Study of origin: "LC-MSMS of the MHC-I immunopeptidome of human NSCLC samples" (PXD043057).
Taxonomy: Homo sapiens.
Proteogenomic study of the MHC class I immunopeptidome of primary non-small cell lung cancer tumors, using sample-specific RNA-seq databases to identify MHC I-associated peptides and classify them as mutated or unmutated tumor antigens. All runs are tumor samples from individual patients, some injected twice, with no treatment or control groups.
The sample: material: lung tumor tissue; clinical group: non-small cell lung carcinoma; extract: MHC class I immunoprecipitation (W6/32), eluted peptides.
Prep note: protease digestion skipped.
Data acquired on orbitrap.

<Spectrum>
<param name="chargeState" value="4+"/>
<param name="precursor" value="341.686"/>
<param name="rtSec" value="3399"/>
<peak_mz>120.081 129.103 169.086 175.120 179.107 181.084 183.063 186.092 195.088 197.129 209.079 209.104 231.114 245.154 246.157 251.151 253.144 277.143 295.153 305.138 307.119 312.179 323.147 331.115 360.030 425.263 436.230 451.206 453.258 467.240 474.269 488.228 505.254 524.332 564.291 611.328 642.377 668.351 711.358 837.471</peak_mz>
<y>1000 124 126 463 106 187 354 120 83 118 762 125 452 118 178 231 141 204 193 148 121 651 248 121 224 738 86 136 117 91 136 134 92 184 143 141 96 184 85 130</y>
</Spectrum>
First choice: EFLHANQVIHR
Probability correct: 99%
Molecular formula: C61H94N20O16
Calculated mass: 1362.7157 Da
Matched intensity: 42%
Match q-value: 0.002
Protein's organism: Homo sapiens
Peak annotations: imm F = 120.081, y3 = 425.263, y2 = 312.179, y1 = 175.120, internal HAN = 323.147, y2-NH3 = 295.153, y4 = 524.332, internal HANQ = 451.206, y7 = 837.471, internal LHAN = 436.230